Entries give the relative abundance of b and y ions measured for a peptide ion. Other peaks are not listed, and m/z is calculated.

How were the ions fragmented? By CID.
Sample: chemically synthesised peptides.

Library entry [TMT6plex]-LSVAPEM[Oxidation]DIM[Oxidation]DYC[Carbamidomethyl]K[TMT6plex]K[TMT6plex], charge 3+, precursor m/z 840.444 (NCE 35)
1088.550 -> 200 <b8>
1056.628 -> 100 <y4>
995.988 -> 100 <y12^2+>
960.469 -> 200 <y11^2+>
600.392 -> 300 <b4>
529.355 -> 999 <b3>

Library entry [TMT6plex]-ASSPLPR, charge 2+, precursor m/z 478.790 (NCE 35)
782.461 -> 60 <b6>
685.408 -> 999 <b5>
656.373 -> 260 <y6>
572.324 -> 30 <b4>
569.341 -> 80 <y5>
482.309 -> 20 <y4>
388.239 -> 110 <b2>
385.256 -> 20 <y3>
301.207 -> 120 <b1>
272.172 -> 120 <y2>
241.658 -> 10 <y4^2+>
175.119 -> 110 <y1>

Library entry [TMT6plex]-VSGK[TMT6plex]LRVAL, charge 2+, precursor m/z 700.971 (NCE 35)
1072.704 -> 649 <y8>
985.672 -> 170 <y7>
943.634 -> 60 <b5>
928.651 -> 30 <y6>
830.550 -> 90 <b4>
635.424 -> 999 <b8^2+>
599.905 -> 320 <b7^2+>
571.393 -> 100 <y5>
550.371 -> 819 <b6^2+>
536.856 -> 130 <y8^2+>
473.292 -> 20 <b3>
472.321 -> 70 <b5^2+>
458.309 -> 70 <y4>
416.271 -> 120 <b2>
329.239 -> 200 <b1>
302.207 -> 20 <y3>
229.658 -> 30 <y4^2+>

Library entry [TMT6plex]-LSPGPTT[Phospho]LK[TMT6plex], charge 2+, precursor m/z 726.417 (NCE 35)
1109.581 -> 60 <y8>
1076.559 -> 110 <b8>
1022.548 -> 579 <y7>
963.475 -> 20 <b7>
925.496 -> 480 <y6>
868.474 -> 60 <y5>
782.461 -> 210 <b6>
771.422 -> 40 <y4>
681.413 -> 120 <b5>
670.374 -> 160 <y3>
584.361 -> 250 <b4>
555.294 -> 80 <y8^2+>
527.339 -> 320 <b3>
511.778 -> 50 <y7^2+>
489.360 -> 999 <y2>
463.251 -> 40 <y6^2+>
434.741 -> 20 <y5^2+>
430.286 -> 929 <b2>
386.214 -> 20 <y4^2+>
376.276 -> 529 <y1>
343.254 -> 350 <b1>

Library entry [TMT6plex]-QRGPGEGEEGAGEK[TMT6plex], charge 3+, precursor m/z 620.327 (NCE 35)
1345.643 -> 30 <y12>
1288.622 -> 10 <y11>
1226.596 -> 10 <b10>
1169.575 -> 20 <b9>
1040.532 -> 60 <b8>
1005.505 -> 210 <y8>
948.484 -> 20 <y7>
911.490 -> 20 <b7>
854.468 -> 80 <b6>
819.441 -> 210 <y6>
751.376 -> 350 <y13^2+>
742.352 -> 330 <b13^2+>
725.426 -> 20 <b5>
690.398 -> 609 <y5>
677.831 -> 140 <b12^2+>
673.325 -> 50 <y12^2+>
649.320 -> 420 <b11^2+>
644.815 -> 50 <y11^2+>
633.377 -> 150 <y4>
613.802 -> 390 <b10^2+>
596.288 -> 40 <y10^2+>
585.291 -> 999 <b9^2+>
571.351 -> 190 <b3>
567.777 -> 40 <y9^2+>
562.340 -> 649 <y3>
520.770 -> 340 <b8^2+>
514.330 -> 60 <b2>
505.318 -> 140 <y2>
503.256 -> 20 <y8^2+>
456.248 -> 90 <b7^2+>
427.738 -> 799 <b6^2+>
410.224 -> 20 <y6^2+>
376.276 -> 400 <y1>
363.216 -> 200 <b5^2+>
358.229 -> 70 <b1>
334.706 -> 10 <b4^2+>
286.179 -> 50 <b3^2+>
281.674 -> 20 <y3^2+>
257.669 -> 30 <b2^2+>
188.642 -> 10 <y1^2+>